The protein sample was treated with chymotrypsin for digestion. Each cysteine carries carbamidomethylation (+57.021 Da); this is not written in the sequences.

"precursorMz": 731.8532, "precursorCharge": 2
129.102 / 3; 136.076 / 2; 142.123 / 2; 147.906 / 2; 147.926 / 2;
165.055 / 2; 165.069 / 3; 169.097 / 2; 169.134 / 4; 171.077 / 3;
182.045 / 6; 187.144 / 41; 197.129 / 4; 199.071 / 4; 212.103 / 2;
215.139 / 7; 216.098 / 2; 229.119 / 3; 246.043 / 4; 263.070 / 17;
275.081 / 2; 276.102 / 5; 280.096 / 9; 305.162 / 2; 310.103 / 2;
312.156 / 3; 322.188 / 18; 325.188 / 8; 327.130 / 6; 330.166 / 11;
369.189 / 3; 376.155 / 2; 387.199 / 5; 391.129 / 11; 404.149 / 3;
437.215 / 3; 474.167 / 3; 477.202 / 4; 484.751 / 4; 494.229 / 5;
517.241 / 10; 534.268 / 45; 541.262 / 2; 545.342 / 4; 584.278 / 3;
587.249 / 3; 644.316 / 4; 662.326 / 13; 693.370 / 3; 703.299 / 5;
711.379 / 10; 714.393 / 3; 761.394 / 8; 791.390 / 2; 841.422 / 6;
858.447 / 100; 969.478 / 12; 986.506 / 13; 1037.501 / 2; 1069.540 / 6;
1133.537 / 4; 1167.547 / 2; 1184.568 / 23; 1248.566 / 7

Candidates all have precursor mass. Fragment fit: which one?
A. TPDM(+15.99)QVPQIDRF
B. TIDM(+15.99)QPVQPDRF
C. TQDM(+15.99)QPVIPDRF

B, namely TIDM(+15.99)QPVQPDRF. Matches among the b and y ions: 2 for A, 12 for B and 3 for C.

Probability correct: 99%
Ion assignments: y2+ = 322.188, y3+ = 437.215, y4+ = 534.268, y5+ = 662.326, y6+ = 761.394, y7+ = 858.447, y8+ = 986.506, y9+ = 1133.537, y10+ = 1248.566, b2+ = 215.139, b3+ = 330.166, b4+ = 477.202, y2-NH3+ = 305.162, y4-NH3+ = 517.241, y5-H2O+ = 644.316, y7-NH3+ = 841.422, y8-NH3+ = 969.478, y8-H2O++ = 484.751, y9-CH4SO+ = 1069.540, y10-CH4SO+ = 1184.568, b2-H2O+ = 197.129, b3-H2O+ = 312.156, b5-CH4SO+ = 541.262, b5-H2O+ = 587.249, a2+ = 187.144, int(ID) = 229.119, int(DM(+15.99)) = 263.070, int(M(+15.99)Q) = 276.102, int(QPV) = 325.188, int(PDR) = 369.189, int(IDM(+15.99)) = 376.155, int(DM(+15.99)Q) = 391.129, int(PVQPDR) = 693.370